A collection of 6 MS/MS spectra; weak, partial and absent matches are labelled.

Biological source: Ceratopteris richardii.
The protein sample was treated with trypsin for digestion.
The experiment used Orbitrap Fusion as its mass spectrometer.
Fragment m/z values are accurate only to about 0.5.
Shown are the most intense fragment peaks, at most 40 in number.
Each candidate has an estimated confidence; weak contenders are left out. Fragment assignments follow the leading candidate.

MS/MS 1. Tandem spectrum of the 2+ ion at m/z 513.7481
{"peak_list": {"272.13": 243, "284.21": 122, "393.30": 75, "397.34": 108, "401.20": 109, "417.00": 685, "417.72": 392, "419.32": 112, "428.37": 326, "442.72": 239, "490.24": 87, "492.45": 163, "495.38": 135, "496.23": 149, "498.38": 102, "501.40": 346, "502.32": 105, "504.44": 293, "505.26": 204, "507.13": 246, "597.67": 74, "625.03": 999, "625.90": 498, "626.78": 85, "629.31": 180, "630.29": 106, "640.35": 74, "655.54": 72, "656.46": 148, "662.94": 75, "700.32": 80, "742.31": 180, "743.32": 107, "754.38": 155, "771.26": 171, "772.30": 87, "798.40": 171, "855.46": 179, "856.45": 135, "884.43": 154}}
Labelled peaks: none made
Candidate sequences: unknown

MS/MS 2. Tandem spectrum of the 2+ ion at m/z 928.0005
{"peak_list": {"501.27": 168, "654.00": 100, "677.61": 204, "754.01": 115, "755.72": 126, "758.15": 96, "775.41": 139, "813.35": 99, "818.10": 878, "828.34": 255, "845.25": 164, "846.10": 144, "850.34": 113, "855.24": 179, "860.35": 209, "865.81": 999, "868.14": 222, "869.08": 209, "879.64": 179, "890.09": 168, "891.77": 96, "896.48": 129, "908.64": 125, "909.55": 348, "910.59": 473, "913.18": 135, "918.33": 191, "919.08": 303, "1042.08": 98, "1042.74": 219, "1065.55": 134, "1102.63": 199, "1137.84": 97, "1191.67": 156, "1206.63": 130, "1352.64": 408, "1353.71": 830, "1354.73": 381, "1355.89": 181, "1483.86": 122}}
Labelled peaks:
1353.71  y12-NH3
1354.73  y12-NH3 13C
919.08  prec-H2O++
828.34  y7
1042.74  y9
896.48  b8-H2O
1483.86  y13
813.35  b7
Candidate sequences:
* QNELNDVTLNQIQVVK (0.50)

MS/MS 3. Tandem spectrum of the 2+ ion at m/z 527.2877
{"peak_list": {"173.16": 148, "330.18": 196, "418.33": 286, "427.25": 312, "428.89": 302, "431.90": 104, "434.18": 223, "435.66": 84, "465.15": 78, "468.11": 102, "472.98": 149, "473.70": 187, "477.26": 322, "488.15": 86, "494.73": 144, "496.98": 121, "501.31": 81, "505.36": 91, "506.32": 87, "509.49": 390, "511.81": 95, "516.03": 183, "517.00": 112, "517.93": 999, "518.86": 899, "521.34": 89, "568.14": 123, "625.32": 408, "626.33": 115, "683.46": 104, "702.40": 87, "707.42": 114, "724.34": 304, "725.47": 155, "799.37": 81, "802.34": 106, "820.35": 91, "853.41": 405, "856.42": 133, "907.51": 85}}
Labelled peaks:
517.93  prec-H2O++
625.32  y6
853.41  y8
427.25  y8++
724.34  y7
330.18  b3
725.47  y7 13C
173.16  a2
568.14  y5
626.33  y6 13C
468.11  b5-H2O
907.51  b9
Candidate sequences:
* SLEVGNGLHK (0.85)
Modifications: none; Elemental formula: C45H76N14O15; Precursor error: -0.6 ppm; Matched intensity: 41%; Protein match: Succinate-semialdehyde dehydrogenase (KP509_07G031600, A0A8T2UD83); Protein positions: 363-372

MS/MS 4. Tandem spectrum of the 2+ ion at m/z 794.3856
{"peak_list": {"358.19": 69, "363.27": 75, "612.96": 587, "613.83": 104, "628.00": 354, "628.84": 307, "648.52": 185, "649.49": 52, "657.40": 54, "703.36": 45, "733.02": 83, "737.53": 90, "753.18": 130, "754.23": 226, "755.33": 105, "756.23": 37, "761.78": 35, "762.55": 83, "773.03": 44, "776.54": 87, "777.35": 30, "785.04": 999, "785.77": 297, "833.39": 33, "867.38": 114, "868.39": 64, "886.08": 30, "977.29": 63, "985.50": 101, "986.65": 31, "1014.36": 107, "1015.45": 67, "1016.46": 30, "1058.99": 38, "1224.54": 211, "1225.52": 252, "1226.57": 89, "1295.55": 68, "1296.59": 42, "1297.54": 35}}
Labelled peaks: none made
Candidate sequences: no confident match

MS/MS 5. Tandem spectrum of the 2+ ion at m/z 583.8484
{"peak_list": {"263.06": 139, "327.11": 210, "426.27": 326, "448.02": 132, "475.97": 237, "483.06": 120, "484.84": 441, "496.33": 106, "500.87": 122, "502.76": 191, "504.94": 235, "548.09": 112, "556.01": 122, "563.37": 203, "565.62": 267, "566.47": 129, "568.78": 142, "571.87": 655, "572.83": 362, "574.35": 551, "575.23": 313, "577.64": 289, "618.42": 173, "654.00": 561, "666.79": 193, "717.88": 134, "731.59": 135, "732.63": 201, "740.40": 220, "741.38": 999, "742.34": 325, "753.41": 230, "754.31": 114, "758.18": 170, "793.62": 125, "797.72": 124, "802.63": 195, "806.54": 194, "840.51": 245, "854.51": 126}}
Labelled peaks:
741.38  y6
574.35  prec-H2O++
484.84  y8++
426.27  b4
742.34  y6 13C
840.51  y7
327.11  b3
Candidate sequences:
* VVQVPDQLIR (0.45)

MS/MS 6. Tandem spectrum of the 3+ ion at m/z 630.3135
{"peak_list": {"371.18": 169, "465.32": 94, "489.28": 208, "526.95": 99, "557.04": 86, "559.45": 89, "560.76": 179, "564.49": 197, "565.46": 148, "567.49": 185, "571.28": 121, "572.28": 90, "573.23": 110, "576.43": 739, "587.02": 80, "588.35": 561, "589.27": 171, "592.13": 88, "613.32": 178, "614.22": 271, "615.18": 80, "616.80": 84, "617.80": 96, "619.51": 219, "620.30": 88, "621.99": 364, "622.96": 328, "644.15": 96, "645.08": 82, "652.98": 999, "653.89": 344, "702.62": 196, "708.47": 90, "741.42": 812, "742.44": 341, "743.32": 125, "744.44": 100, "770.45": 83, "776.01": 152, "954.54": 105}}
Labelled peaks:
588.35  y10++
619.51  b11-H2O++
564.49  b10++
702.62  y12++
371.18  b4
Candidate sequences:
* ANGQDDLRAWKGSVESR (0.45)